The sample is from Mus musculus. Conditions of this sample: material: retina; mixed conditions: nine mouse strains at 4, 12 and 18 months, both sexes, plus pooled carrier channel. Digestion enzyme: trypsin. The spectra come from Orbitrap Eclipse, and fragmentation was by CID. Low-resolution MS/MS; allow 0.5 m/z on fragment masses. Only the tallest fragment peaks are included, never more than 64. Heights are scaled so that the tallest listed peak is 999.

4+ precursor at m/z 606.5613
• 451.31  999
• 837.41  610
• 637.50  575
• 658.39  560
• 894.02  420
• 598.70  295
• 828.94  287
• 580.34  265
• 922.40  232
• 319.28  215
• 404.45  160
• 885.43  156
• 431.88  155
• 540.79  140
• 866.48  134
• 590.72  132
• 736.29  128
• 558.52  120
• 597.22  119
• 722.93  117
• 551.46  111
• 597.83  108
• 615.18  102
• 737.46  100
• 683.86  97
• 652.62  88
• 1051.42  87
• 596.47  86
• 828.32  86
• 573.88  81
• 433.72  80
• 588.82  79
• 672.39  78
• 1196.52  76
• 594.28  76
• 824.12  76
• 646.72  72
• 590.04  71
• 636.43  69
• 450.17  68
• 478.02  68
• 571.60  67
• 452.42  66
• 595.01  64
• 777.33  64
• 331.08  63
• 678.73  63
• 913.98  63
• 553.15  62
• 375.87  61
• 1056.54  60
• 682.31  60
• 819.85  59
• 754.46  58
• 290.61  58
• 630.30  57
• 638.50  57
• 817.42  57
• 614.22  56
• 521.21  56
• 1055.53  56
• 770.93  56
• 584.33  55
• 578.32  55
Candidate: [TMTpro]-VFGEESNEFTNDLGEK[TMTpro]
Reliability: firm, 99%
Modifications: a TMTpro tag on the N-terminus and a TMTpro tag on K16; Precursor error: +0.5 ppm; Matched intensity: 53%; Cleavages seen: 11 of 15; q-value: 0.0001; Protein match: Inositol polyphosphate 1-phosphatase (Inpp1, P49442); Taxon: Mus musculus; Residues whose order the peaks leave open: G3-E5, N7-E8, N11-D12
Fragment matches: {"451.31": "y1", "580.34": "y2", "637.50": "y3", "319.28": "y3++", "375.87": "y4++", "540.79": "y7++", "736.29": "y10++", "404.45": "b1", "551.46": "b2", "866.48": "b5", "1196.52": "b8", "598.70": "b8++", "672.39": "b9++", "722.93": "b10++", "837.41": "b12++", "894.02": "b13++", "922.40": "b14++", "452.42": "y1 iso1", "638.50": "y3 iso1"}